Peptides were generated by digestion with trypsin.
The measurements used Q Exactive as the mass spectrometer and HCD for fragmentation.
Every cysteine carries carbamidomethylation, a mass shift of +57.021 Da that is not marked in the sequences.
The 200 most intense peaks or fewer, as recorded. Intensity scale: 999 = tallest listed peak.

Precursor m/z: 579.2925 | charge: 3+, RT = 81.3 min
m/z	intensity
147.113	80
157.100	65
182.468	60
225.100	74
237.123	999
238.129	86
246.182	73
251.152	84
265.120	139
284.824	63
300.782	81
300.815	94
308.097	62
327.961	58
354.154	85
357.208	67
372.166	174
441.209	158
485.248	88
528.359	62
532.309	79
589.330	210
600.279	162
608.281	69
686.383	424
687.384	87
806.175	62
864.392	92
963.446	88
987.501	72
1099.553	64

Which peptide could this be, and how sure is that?
TYFSHIDVSPGSAQVK
Posterior probability: 99%

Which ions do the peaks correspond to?
237.12 = a2; 686.38 = y7; 589.33 = y6; 372.17 = int FSH; 441.21 = int PGSAQ; 265.12 = b2; 864.39 = b7; 963.45 = b8; 485.25 = y10-18^2; 687.38 = y7 13C; 238.13 = a2 13C; 354.15 = int FSH-18; 251.15 = int HI; 147.11 = y1; 532.31 = y5; 225.10 = int SH; 246.18 = y2; 987.50 = y10; 357.21 = y3-17

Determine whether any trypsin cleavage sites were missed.
Zero.